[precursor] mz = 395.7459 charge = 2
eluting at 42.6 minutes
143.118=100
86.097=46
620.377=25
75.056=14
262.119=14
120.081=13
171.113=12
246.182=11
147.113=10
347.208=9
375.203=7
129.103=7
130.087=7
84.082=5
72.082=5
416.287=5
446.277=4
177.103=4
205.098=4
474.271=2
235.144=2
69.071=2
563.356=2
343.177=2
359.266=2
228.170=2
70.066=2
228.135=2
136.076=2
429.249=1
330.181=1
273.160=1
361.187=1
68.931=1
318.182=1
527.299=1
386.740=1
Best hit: GIGFGLVK (confidence 0.99)
Mods: none | Elemental formula: C38H63N9O9 | Explained intensity: 89% | Bond coverage: 6 of 7 | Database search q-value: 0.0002 | Residues the ladder does not order: G1-I2
Fragment assignments: V immonium at 72.08 | K-NH3 immonium at 84.08 | L/I immonium at 86.10 | F immonium at 120.08 | y1-H2O at 129.10 | y1-NH3 at 130.09 | a2 at 143.12 | y1 at 147.11 | b2 at 171.11 | int. GF-CO at 177.10 | int. GF at 205.10 | b3 at 228.14 | y2-H2O at 228.17 | y2 at 246.18 | int. GFG at 262.12 | int. IGF at 318.18 | a4 at 347.21 | y3 at 359.27 | b4 at 375.20 | parent-H2O(2+) at 386.74 | y4 at 416.29 | b6-H2O at 527.30 | y5 at 563.36 | y6 at 620.38

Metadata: Proteins were subjected to digestion with trypsin. Ions fragmented via HCD.